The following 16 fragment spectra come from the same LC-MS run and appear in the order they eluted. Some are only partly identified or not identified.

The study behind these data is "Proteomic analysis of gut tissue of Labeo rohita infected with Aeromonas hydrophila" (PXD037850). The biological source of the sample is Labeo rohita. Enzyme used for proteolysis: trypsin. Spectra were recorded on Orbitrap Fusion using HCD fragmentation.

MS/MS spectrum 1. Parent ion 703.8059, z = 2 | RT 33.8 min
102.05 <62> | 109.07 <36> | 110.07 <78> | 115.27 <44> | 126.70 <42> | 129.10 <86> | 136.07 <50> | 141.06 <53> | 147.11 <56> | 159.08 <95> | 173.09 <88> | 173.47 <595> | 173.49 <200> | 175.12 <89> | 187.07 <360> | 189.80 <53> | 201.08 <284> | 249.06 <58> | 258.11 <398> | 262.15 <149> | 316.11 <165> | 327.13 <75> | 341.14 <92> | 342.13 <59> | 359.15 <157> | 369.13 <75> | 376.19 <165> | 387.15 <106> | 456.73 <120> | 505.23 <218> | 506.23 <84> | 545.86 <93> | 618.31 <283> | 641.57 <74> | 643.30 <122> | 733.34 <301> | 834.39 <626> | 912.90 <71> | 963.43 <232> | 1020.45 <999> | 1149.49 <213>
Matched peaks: y(1) = 175.12, y(2) = 262.15, y(3) = 376.19, y(4) = 505.23, y(5) = 618.31, y(6) = 733.34, y(7) = 834.39, y(8) = 963.43, y(9) = 1020.45, y(10) = 1149.49, b(2) = 187.07, b(3) = 258.11, b(4) = 387.15, b(4)-H2O = 369.13, a(2) = 159.08, a(4) = 359.15, internal-AE-CO = 173.09, internal-AE = 201.08, internal-DAE = 316.11, immonium E = 102.05
Peptide call: ADAEGETDLENSR
Probability correct: 99%
PTMs: none
Calculated monoisotopic mass: 1405.5957 Da
Precursor mass error: +1.1 ppm
Intensity explained: 70%

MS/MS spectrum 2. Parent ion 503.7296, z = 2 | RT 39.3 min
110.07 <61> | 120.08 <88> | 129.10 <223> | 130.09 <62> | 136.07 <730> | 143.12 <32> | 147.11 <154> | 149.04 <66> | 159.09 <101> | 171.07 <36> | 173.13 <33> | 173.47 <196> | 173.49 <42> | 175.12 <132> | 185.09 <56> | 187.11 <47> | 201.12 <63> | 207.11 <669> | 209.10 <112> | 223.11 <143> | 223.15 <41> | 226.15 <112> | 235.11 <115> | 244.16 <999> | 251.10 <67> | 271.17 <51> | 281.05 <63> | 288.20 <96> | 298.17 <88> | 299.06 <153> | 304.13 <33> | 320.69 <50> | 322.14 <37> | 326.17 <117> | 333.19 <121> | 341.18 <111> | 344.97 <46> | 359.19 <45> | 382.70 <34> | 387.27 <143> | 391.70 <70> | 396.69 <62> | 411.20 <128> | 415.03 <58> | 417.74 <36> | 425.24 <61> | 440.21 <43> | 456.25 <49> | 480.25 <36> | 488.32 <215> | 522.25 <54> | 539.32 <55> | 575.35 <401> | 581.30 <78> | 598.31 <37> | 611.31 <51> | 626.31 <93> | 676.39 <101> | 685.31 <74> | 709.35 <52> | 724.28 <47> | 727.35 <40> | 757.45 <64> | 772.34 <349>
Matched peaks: y(1) = 147.11, y(2) = 244.16, y(3) = 359.19, y(4) = 522.25, y(5) = 685.31, y(6) = 772.34, b(2) = 235.11, b(3) = 322.14, y(1)-H2O = 129.10, y(1)-NH3 = 130.09, y(2)-H2O = 226.15, y(3)-H2O = 341.18, b(3)-H2O = 304.13, a(2) = 207.11, internal-YS-CO = 223.11, internal-YS = 251.10, immonium Y = 136.07
Peptide call: AYSYYDPK
Probability correct: 99%
PTMs: none
Calculated monoisotopic mass: 1005.4444 Da
Precursor mass error: +0.3 ppm
Intensity explained: 51%

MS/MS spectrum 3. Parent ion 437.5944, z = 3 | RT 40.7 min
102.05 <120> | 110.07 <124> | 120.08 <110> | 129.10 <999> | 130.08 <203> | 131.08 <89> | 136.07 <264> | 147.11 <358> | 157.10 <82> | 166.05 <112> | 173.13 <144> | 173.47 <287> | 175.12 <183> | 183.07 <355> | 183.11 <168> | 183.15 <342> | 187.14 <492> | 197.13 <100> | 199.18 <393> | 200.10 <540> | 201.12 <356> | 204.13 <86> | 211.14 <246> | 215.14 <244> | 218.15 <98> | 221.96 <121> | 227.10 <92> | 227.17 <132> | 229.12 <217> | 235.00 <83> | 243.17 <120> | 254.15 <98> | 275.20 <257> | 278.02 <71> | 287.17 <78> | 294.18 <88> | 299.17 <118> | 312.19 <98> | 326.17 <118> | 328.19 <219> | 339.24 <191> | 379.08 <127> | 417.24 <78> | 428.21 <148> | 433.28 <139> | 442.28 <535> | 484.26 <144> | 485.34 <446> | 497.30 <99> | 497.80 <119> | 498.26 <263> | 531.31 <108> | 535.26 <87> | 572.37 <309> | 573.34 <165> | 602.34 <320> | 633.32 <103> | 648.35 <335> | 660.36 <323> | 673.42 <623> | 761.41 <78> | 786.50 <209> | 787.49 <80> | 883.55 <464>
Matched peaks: y(1) = 147.11, y(2) = 275.20, y(4) = 485.34, y(4)²⁺ = 243.17, y(5) = 572.37, y(6) = 673.42, y(7) = 786.50, y(8) = 883.55, y(8)²⁺ = 442.28, b(2) = 200.10, b(3) = 299.17, b(4) = 428.21, y(1)-H2O = 129.10, y(1)-NH3 = 130.08, y(8)-H2O²⁺ = 433.28, y(9)-H2O²⁺ = 497.80, b(2)-NH3 = 183.07, internal-PLT-H2O = 294.18, internal-PLT = 312.19, internal-VEP = 326.17, internal-PLK = 339.24, immonium E = 102.05
Peptide call: AQVEPLTSPLKK
Probability correct: 99%
PTMs: none
Calculated monoisotopic mass: 1309.7606 Da
Precursor mass error: +0.6 ppm
Intensity explained: 47%

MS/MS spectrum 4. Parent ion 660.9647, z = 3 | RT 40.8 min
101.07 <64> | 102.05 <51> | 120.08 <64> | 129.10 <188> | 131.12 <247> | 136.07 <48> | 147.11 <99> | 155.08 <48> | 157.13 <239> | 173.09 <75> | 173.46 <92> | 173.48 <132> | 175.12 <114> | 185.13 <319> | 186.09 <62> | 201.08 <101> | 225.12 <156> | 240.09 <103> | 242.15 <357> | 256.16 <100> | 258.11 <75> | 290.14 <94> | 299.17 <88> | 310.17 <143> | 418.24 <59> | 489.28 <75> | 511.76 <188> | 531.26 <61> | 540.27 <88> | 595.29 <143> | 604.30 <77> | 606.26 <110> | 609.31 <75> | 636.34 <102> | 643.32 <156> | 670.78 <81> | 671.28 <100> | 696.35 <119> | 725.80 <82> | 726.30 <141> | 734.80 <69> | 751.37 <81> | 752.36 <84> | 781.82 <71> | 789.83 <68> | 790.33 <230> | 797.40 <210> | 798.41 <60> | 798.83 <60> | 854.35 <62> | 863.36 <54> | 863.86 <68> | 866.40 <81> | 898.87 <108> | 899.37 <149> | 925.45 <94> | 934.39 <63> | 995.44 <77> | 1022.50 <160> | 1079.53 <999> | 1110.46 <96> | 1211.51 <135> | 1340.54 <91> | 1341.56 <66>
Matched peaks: y(1) = 175.12, y(2) = 290.14, y(3) = 418.24, y(4) = 489.28, y(5) = 636.34, y(6) = 751.37, y(7) = 866.40, y(8) = 995.44, y(9) = 1110.46, y(10) = 1211.51, y(10)²⁺ = 606.26, y(11) = 1340.54, y(11)²⁺ = 670.78, y(12)²⁺ = 734.80, y(13)²⁺ = 798.83, y(14)²⁺ = 863.36, y(15)²⁺ = 898.87, y(16)²⁺ = 934.39, b(2) = 185.13, b(3) = 256.16, y(12)-H2O²⁺ = 725.80, y(12)-NH3²⁺ = 726.30, y(13)-H2O²⁺ = 789.83, y(13)-NH3²⁺ = 790.33, y(14)-H2O²⁺ = 854.35, b(7)-H2O = 752.36, a(2) = 157.13, immonium Q = 101.07, immonium E = 102.05, immonium F = 120.08, y(14)²⁺ iso1 = 863.86, y(15)²⁺ iso1 = 899.37
Peptide call: LAAEQQETDEDDFAKDR
Probability correct: 99%
PTMs: none
Calculated monoisotopic mass: 1979.8708 Da
Precursor mass error: +0.7 ppm
Intensity explained: 41%
Likely co-fragmented peptide: LQGPQTSAEVYK, charge 2, m/z 660.84; its peaks: y(1) = 147.11, b(2) = 242.15, b(3) = 299.17, y(2) = 310.17, y(6) = 696.35, y(7) = 797.40, y(8) = 925.45, y(9) = 1022.50, y(10) = 1079.53

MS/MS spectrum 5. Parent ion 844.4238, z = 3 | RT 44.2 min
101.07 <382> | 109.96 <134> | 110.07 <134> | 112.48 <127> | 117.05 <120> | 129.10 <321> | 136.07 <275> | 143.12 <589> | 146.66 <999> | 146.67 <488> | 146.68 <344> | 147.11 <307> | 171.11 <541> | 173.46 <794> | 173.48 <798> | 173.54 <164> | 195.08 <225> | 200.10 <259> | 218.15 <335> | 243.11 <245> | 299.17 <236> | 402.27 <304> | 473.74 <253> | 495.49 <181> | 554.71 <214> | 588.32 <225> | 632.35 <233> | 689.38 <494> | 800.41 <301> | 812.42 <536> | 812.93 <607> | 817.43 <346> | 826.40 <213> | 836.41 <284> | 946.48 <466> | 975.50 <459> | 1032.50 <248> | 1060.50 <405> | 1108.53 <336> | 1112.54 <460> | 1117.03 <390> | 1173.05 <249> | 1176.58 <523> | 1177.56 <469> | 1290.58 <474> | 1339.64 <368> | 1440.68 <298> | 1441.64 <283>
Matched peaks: y(1) = 147.11, y(2) = 218.15, y(4) = 402.27, y(6) = 588.32, y(7) = 689.38, y(8) = 817.43, y(12) = 1176.58, y(13) = 1339.64, y(14) = 1440.68, y(21)²⁺ = 1117.03, b(2) = 171.11, b(3) = 299.17, y(1)-H2O = 129.10, y(8)-NH3 = 800.41, a(2) = 143.12, immonium Q = 101.07, immonium H = 110.07, immonium Y = 136.07
Peptide call: VAQNSQVNHLTYSGSQQTGEALAK
Probability correct: 90%
PTMs: none
Calculated monoisotopic mass: 2530.2412 Da
Precursor mass error: +3.3 ppm
Intensity explained: 37%

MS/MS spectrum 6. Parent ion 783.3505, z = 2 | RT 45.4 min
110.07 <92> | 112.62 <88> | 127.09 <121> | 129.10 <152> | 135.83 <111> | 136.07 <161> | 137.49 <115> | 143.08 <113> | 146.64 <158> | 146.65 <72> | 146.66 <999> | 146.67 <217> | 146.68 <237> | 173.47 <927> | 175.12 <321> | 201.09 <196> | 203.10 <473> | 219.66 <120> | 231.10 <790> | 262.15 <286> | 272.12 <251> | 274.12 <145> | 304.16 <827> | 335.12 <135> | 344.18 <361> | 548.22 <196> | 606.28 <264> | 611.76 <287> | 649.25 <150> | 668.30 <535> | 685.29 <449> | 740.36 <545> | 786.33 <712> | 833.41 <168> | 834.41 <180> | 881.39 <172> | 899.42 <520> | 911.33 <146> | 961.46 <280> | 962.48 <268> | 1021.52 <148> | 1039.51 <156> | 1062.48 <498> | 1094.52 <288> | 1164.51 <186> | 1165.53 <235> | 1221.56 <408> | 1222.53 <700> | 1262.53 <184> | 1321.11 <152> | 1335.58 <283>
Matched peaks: y(1) = 175.12, y(2) = 304.16, y(4) = 548.22, y(5) = 685.29, y(6) = 786.33, y(7) = 899.42, y(8) = 1062.48, y(9)²⁺ = 611.76, y(10) = 1335.58, y(10)²⁺ = 668.30, b(2) = 231.10, b(3) = 344.18, b(7) = 881.39, b(10) = 1262.53, b(5)-H2O = 649.25, a(2) = 203.10, internal-LC(+57.02) = 274.12, immonium H = 110.07, immonium Y = 136.07
Peptide call: TELC(+57.02)YLTHEDER
Probability correct: 99%
PTMs: carbamidomethylation on C4
Calculated monoisotopic mass: 1564.6828 Da
Precursor mass error: +2.3 ppm
Intensity explained: 46%
Likely co-fragmented peptide: EAAAGAMQNITAGDSR, charge 2, m/z 781.86; its peaks: b(2) = 201.09, y(2) = 262.15, b(3) = 272.12, y(6) = 606.28, y(8) = 833.41, y(9) = 961.46

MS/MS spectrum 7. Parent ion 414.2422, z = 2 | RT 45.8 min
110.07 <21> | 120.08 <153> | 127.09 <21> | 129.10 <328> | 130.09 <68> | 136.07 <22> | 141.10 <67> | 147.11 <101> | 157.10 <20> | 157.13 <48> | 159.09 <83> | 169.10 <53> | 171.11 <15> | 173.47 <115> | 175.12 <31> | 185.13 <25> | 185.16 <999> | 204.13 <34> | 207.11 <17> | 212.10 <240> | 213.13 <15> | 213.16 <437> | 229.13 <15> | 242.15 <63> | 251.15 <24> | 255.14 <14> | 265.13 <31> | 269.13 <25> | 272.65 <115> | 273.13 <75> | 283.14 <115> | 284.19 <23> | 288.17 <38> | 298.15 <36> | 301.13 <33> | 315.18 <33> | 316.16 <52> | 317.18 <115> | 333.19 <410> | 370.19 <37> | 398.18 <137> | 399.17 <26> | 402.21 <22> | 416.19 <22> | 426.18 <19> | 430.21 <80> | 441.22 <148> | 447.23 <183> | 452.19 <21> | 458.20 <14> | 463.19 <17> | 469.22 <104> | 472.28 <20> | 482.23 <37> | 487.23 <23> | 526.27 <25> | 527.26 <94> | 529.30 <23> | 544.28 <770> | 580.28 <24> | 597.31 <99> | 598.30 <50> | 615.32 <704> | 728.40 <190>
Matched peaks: y(1) = 147.11, y(2) = 333.19, y(3) = 447.23, y(4) = 544.28, y(4)²⁺ = 272.65, y(5) = 615.32, y(6) = 728.40, b(2) = 213.16, b(3) = 284.19, y(1)-H2O = 129.10, y(1)-NH3 = 130.09, y(2)-H2O = 315.18, y(2)-NH3 = 316.16, y(3)-NH3 = 430.21, y(4)-H2O = 526.27, y(4)-NH3 = 527.26, y(5)-NH3 = 598.30, a(2) = 185.16, internal-AP-CO = 141.10, internal-LA-CO = 157.13, internal-AP = 169.10, internal-LA = 185.13, internal-PN = 212.10, internal-NW-CO = 273.13, internal-APN = 283.14, internal-NW = 301.13, internal-PNW = 398.18, internal-APNW = 469.22, immonium W = 159.09
Peptide call: VLAPNWK
Probability correct: 99%
PTMs: none
Calculated monoisotopic mass: 826.4701 Da
Precursor mass error: -0.3 ppm
Intensity explained: 80%

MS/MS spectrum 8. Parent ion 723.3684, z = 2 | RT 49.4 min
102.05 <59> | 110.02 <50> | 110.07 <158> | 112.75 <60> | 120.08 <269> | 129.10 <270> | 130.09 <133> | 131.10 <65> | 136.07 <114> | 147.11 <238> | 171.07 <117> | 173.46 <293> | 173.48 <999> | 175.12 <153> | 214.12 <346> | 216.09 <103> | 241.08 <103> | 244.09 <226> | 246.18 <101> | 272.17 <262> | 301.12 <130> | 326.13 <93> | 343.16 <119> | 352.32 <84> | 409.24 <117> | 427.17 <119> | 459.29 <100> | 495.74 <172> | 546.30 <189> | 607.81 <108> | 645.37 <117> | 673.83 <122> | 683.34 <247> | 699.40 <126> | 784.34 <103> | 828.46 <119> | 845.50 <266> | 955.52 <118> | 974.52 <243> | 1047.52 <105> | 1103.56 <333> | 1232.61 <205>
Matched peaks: y(1) = 147.11, y(2) = 246.18, y(3) = 409.24, y(4) = 546.30, y(5) = 645.37, y(8) = 974.52, y(9) = 1103.56, y(10) = 1232.61, y(11)²⁺ = 673.83, b(2) = 214.12, b(3) = 343.16, y(1)-H2O = 129.10, y(1)-NH3 = 130.09, y(7)-NH3 = 828.46, b(3)-NH3 = 326.13, internal-NE-CO = 216.09, internal-NE = 244.09, immonium E = 102.05, immonium H = 110.07, immonium Y = 136.07
Peptide call: VNEEESLVHYVK
Probability correct: 99%
PTMs: none
Calculated monoisotopic mass: 1444.7198 Da
Precursor mass error: +1.7 ppm
Intensity explained: 46%

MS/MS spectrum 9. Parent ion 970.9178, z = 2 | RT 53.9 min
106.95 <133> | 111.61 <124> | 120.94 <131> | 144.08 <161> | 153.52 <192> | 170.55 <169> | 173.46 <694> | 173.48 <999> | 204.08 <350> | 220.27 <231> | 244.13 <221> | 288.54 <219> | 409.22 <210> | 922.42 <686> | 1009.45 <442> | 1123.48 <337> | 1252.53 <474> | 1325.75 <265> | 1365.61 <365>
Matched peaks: y(3) = 409.22, y(8) = 922.42, y(9) = 1009.45, y(10) = 1123.48, y(11) = 1252.53, y(12) = 1365.61, b(3) = 244.13
Peptide call: TAADGC(+57.02)LENSPDTAEFSR
Probability correct: 90%
PTMs: carbamidomethylation on C6
Calculated monoisotopic mass: 1939.8218 Da
Precursor mass error: -0.4 ppm
Intensity explained: 43%

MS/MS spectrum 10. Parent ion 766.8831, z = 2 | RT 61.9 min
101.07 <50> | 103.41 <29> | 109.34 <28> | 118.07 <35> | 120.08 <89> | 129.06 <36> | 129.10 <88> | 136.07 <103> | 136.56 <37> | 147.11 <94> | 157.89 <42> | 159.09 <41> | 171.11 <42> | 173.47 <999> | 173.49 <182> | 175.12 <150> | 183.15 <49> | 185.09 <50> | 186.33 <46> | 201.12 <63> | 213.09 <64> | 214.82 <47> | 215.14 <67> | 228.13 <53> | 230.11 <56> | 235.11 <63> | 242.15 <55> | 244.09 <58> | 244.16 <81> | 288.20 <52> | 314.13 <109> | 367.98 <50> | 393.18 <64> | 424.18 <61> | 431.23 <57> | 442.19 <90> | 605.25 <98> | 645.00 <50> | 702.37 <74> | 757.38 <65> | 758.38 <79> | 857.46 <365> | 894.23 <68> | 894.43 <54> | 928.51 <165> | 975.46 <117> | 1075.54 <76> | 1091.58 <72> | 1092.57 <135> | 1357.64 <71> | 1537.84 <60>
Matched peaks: y(1) = 147.11, y(8) = 857.46, y(9) = 928.51, y(10) = 1091.58, b(2) = 213.09, b(3) = 314.13, b(4) = 442.19, b(5) = 605.25, y(1)-H2O = 129.10, b(4)-H2O = 424.18, a(2) = 185.09, immonium Q = 101.07, immonium Y = 136.07
Peptide call: DPTQYAPGDQISLK
Probability correct: 90%
PTMs: none
Calculated monoisotopic mass: 1531.7518 Da
Precursor mass error: -0.1 ppm
Intensity explained: 29%

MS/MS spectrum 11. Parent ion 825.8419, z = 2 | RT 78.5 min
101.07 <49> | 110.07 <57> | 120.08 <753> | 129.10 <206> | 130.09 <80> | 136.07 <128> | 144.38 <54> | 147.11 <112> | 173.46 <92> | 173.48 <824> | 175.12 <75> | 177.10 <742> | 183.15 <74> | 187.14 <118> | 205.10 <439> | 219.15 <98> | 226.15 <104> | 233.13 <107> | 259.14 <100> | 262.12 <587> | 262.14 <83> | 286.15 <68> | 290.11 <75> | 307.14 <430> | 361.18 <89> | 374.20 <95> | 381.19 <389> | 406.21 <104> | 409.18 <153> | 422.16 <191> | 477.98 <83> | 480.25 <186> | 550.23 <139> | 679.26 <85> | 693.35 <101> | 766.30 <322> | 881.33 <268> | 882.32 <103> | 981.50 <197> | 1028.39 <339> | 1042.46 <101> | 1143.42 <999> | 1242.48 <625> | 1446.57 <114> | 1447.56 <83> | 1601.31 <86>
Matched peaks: y(1) = 147.11, y(2) = 307.14, y(3) = 422.16, y(4) = 550.23, y(5) = 679.26, y(6) = 766.30, y(7) = 881.33, y(8) = 1028.39, y(9) = 1143.42, y(10) = 1242.48, y(12) = 1446.57, b(2) = 205.10, b(3) = 262.12, b(4) = 409.18, y(1)-H2O = 129.10, y(1)-NH3 = 130.09, y(2)-NH3 = 290.11, a(2) = 177.10, a(4) = 381.19, immonium Q = 101.07, immonium F = 120.08
Peptide call: GFGFVDFDSEQDC(+57.02)K
Probability correct: 99%
PTMs: carbamidomethylation on C13
Calculated monoisotopic mass: 1649.6668 Da
Precursor mass error: +1.5 ppm
Intensity explained: 69%

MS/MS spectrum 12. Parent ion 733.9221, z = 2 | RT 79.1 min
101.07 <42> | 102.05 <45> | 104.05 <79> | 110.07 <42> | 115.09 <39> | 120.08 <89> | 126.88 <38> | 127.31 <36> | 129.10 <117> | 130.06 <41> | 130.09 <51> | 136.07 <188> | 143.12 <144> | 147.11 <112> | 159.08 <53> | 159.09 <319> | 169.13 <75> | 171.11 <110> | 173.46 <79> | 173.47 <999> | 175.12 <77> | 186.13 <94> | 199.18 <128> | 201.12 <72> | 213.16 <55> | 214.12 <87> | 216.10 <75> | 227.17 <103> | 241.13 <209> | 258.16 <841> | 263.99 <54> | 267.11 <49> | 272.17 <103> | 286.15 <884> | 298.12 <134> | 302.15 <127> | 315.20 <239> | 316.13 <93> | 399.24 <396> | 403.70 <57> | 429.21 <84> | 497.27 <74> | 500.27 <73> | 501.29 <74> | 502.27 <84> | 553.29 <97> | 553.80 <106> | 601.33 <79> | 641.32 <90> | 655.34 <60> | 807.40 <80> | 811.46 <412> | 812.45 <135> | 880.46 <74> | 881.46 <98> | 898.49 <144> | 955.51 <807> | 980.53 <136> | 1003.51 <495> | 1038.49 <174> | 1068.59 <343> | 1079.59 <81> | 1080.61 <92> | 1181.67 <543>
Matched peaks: y(1) = 147.11, y(3) = 315.20, y(5) = 500.27, y(6) = 601.33, y(8) = 811.46, y(9) = 898.49, y(10) = 955.51, y(11) = 1068.59, y(12) = 1181.67, b(2) = 286.15, b(3) = 399.24, y(1)-H2O = 129.10, y(1)-NH3 = 130.09, y(2)-NH3 = 201.12, y(9)-NH3 = 881.46, a(2) = 258.16, internal-IG-CO = 143.12, internal-IG = 171.11, internal-LI-CO = 199.18, internal-VL = 213.16, internal-LI = 227.17, internal-PLTGQ = 497.27, immonium Q = 101.07, immonium W = 159.09
Peptide call: WVLIGSPLTGQPAK
Probability correct: 99%
PTMs: none
Calculated monoisotopic mass: 1465.8293 Da
Precursor mass error: +0.2 ppm
Intensity explained: 56%

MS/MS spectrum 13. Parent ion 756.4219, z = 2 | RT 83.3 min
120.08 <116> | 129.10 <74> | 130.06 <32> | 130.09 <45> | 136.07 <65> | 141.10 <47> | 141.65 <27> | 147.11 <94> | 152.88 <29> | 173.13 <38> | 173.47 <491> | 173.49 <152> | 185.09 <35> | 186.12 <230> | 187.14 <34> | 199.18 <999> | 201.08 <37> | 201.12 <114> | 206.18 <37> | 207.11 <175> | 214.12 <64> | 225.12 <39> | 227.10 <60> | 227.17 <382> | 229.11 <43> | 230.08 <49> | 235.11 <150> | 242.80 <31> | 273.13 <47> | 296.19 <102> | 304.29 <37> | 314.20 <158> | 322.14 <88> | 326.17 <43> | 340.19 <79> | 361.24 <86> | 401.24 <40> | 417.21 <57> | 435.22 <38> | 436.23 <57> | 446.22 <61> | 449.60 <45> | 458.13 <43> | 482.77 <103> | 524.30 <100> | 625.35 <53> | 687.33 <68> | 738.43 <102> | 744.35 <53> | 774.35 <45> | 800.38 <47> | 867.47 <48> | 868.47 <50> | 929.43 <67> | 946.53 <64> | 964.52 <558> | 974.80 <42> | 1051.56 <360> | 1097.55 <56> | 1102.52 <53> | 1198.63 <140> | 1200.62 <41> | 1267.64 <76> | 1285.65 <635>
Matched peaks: y(1) = 147.11, y(3) = 361.24, y(4) = 524.30, y(5) = 625.35, y(6) = 738.43, y(7) = 867.47, y(8) = 964.52, y(8)²⁺ = 482.77, y(9) = 1051.56, y(10) = 1198.63, y(11) = 1285.65, b(2) = 227.17, b(3) = 314.20, y(1)-H2O = 129.10, y(1)-NH3 = 130.09, y(11)-H2O = 1267.64, b(3)-H2O = 296.19, a(2) = 199.18, internal-IS-CO = 173.13, internal-SP = 185.09, internal-IS = 201.12, internal-SF-CO = 207.11, internal-PE = 227.10, internal-SF = 235.11, internal-SFS = 322.14, internal-PEL = 340.19, internal-ISFS = 435.22, immonium F = 120.08, immonium Y = 136.07, y(7) iso1 = 868.47
Peptide call: LISFSPELTYTIK
Probability correct: 99%
PTMs: none
Calculated monoisotopic mass: 1510.8283 Da
Precursor mass error: +0.6 ppm
Intensity explained: 69%

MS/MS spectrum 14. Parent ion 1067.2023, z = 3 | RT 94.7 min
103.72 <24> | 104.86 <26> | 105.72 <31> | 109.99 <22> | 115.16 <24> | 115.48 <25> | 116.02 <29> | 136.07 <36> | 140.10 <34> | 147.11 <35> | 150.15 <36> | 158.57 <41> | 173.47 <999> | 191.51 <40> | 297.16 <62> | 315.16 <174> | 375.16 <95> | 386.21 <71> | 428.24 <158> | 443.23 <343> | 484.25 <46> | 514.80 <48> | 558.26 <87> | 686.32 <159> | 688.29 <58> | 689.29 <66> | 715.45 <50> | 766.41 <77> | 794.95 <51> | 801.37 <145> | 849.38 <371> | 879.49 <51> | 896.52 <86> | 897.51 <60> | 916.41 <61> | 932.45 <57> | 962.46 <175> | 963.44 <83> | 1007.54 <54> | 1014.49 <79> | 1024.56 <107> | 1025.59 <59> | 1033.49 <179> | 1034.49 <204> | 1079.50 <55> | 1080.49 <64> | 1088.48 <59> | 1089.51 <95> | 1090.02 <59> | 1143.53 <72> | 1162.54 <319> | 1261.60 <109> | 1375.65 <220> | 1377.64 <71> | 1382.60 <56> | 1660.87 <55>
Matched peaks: y(4) = 386.21, y(5) = 443.23, y(6) = 558.26, y(7) = 686.32, y(8) = 849.38, y(9) = 962.46, y(10) = 1033.49, y(11) = 1162.54, y(12) = 1261.60, y(13) = 1375.65, b(3) = 315.16, b(4) = 428.24, b(8) = 896.52, b(9) = 1024.56, y(20)-H2O²⁺ = 1079.50, y(21)-H2O²⁺ = 1143.53, b(3)-H2O = 297.16, b(7)-NH3 = 766.41, b(8)-NH3 = 879.49, b(9)-NH3 = 1007.54, internal-PYN = 375.16, internal-QNLQ = 484.25, internal-PDTPYN = 688.29, immonium Y = 136.07, y(10) iso1 = 1034.49
Peptide call: NSIILQNLQPDTPYNINVEAIYQDGPGGR
Probability correct: 99%
PTMs: none
Calculated monoisotopic mass: 3198.5946 Da
Precursor mass error: -3.0 ppm
Intensity explained: 57%

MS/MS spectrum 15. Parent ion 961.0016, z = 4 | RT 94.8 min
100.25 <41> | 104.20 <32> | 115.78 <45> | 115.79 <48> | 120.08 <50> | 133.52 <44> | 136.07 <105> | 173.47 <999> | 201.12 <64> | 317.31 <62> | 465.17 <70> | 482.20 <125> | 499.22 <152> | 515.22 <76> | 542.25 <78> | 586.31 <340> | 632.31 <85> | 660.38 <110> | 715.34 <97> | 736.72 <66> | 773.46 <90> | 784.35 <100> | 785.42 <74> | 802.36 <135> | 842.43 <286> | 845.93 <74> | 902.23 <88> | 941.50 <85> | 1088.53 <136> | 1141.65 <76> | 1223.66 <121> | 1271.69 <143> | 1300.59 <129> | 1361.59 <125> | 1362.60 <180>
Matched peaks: y(5) = 586.31, y(7) = 785.42, y(8) = 842.43, y(9) = 941.50, b(6) = 499.22, b(14) = 1300.59, b(6)-NH3 = 482.20, immonium Y = 136.07
Peptide call: NANAGAPPGTAYQSPPPIGVSLAGLAQAQSLVGAQPNVEK
Probability correct: 60%
Lower-ranked matches: another sequence or form - 40%

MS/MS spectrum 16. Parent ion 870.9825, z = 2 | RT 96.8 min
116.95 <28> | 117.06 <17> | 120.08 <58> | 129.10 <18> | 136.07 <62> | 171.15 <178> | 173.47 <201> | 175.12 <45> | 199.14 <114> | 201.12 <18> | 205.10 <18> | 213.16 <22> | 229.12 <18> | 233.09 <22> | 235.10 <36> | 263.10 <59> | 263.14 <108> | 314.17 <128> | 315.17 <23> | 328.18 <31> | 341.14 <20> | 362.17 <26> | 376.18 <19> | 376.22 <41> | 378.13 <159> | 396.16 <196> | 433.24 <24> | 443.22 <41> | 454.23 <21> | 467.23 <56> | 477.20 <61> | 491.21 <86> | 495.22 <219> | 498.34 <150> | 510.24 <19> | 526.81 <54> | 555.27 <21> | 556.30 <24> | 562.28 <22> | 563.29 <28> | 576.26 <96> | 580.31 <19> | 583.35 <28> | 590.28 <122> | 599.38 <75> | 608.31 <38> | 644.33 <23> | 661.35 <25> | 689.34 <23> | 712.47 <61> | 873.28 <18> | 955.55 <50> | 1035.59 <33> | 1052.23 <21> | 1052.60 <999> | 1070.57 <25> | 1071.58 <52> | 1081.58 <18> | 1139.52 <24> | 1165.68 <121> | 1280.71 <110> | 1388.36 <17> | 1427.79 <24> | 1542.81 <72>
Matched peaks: y(1) = 175.12, y(4) = 498.34, y(5) = 599.38, y(6) = 712.47, y(8) = 955.55, y(9) = 1052.60, y(9)²⁺ = 526.81, y(10) = 1165.68, y(10)²⁺ = 583.35, y(11) = 1280.71, y(12) = 1427.79, y(13) = 1542.81, b(2) = 199.14, b(3) = 314.17, b(5) = 576.26, b(6) = 689.34, a(2) = 171.15, a(6) = 661.35, internal-DL-CO = 201.12, internal-DL = 229.12, internal-DF-CO = 235.10, internal-DF = 263.10, internal-PNE = 341.14, internal-VDF = 362.17, internal-DFD = 378.13, internal-LPNE = 454.23, internal-DFDL = 491.21, internal-PNELT = 555.27, immonium F = 120.08
Peptide call: VVDFDLPNELTPLLR
Probability correct: 99%
PTMs: none
Calculated monoisotopic mass: 1739.9458 Da
Precursor mass error: +2.7 ppm
Intensity explained: 63%